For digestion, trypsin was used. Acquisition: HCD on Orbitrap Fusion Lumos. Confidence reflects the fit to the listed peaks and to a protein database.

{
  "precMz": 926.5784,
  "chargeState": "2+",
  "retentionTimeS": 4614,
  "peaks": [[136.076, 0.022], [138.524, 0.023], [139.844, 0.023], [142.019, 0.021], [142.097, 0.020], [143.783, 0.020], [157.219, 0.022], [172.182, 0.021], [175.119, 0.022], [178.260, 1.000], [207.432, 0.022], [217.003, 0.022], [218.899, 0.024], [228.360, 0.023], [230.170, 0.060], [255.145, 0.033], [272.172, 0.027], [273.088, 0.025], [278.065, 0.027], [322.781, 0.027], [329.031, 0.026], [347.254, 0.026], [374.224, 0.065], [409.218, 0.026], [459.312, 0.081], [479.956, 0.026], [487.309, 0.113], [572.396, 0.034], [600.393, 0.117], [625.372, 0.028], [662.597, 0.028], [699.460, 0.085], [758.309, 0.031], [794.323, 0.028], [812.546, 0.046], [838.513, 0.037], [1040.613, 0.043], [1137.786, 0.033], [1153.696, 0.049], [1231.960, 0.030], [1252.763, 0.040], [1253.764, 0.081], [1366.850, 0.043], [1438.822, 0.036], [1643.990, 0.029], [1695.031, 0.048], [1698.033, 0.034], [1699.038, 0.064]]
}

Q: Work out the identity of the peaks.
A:
600.39 → b4
487.31 → b3
699.46 → b5
459.31 → a3
374.22 → b2
230.17 → tag ion
1153.70 → y11
812.55 → b6
1040.61 → y10
1252.76 → y12
838.51 → y8
572.40 → a4
255.15 → y2-NH3
272.17 → y2
175.12 → y1

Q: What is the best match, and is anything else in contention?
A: (+229.16)-SGLLVLTTPLATLAPR (secure, 99%)